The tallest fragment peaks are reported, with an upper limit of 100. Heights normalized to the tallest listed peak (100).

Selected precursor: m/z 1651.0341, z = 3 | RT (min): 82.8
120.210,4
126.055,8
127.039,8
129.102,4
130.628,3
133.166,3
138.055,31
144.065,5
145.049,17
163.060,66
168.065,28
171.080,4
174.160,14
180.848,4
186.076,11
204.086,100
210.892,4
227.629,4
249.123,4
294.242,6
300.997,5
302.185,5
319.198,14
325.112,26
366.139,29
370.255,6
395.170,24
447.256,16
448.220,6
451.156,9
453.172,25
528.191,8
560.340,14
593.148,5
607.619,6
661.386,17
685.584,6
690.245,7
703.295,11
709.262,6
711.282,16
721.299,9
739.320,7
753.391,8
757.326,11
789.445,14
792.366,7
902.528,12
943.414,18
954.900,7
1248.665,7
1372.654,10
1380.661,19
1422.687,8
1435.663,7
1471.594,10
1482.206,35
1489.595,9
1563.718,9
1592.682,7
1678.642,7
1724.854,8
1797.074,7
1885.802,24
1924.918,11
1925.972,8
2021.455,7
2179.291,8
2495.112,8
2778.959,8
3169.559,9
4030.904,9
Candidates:
1) NSQANASYSLFDDVM[+15.9949]QALQTLQTAK, glycosylated (about 2191 Da of glycan, composition uncertain) 90%
Explained peaks: y1-H2O (129.10), HexNAc fragment (138.06), HexNAc fragment (144.07), HexNAc-2H2O (168.07), HexNAc-H2O (186.08), HexNAc (204.09), y3 (319.20), HexHexNAc (366.14), y4 (447.26), Hex2HexNAc (528.19), y5 (560.34), y6 (661.39), y7 (789.45), y8 (902.53), y11 (1248.67), Y0++ (1380.66), Y1++ (1482.21), y15 (1724.85)

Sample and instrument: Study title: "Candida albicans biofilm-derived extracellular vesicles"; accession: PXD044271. The sample was sourced from Candida albicans. Conditions of this sample: strain: SC5314; material: biofilm-derived extracellular vesicles; medium: RPMI 1640 with HEPES; time: 48 h biofilm growth. The peptides come from proteins digested with trypsin. Acquisition was done on Q Exactive HF.